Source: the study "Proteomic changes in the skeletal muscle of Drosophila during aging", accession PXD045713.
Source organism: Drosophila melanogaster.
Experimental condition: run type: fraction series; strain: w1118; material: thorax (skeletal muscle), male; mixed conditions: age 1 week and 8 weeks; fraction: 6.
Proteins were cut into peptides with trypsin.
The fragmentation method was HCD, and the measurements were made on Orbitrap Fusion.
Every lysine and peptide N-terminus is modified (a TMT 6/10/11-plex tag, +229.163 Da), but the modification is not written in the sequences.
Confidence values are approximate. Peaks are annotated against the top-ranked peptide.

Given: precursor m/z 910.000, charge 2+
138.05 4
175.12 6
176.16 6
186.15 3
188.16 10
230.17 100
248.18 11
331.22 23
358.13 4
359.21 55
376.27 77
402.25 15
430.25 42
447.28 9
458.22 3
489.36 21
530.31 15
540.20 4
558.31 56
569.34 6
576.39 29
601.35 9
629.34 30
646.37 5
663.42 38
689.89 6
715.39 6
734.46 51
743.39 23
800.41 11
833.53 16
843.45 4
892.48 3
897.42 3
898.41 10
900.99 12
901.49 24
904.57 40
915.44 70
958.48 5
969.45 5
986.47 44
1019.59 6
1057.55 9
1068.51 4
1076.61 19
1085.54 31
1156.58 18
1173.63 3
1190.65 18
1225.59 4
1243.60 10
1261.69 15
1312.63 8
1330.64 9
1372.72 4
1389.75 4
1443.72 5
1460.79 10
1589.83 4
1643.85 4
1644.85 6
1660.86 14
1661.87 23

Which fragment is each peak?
{"376.27": "y1 +K", "489.36": "y2 +I", "576.39": "y3 +S", "663.42": "y4 +S", "734.46": "y5 +A", "833.53": "y6 +V", "904.57": "y7 +A", "1019.59": "y8 +D", "1076.61": "y9 +G", "1190.65": "y10 +N", "1261.69": "y11 +A", "1389.75": "y12 +Q", "1460.79": "y13 +A", "359.21": "b1 +E", "430.25": "b2 +A", "558.31": "b3 +Q", "629.34": "b4 +A", "743.39": "b5 +N", "800.41": "b6 +G", "915.44": "b7 +D", "986.47": "b8 +A", "1085.54": "b9 +V", "1156.58": "b10 +A", "1243.60": "b11 +S", "1330.64": "b12 +S", "1443.72": "b13 +I", "1173.63": "y10-NH3", "1372.72": "y12-NH3", "897.42": "b7-H2O", "898.41": "b7-NH3", "969.45": "b8-NH3", "1068.51": "b9-NH3", "1225.59": "b11-H2O", "1312.63": "b12-H2O", "331.22": "a1", "402.25": "a2", "530.31": "a3", "601.35": "a4", "715.39": "a5", "958.48": "a8", "1057.55": "a9", "900.99": "precursor-H2O^2", "901.49": "precursor-NH3^2", "358.13": "int(ANGD)", "230.17": "whole tag"}

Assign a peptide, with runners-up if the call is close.
EAQANGDAVASSIK - 99%

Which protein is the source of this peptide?
Ribosome quality control complex subunit NEMF homolog (Clbn, Q9VBX1), residues 414 to 427 (shared; other genes: 2).

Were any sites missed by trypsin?
Zero.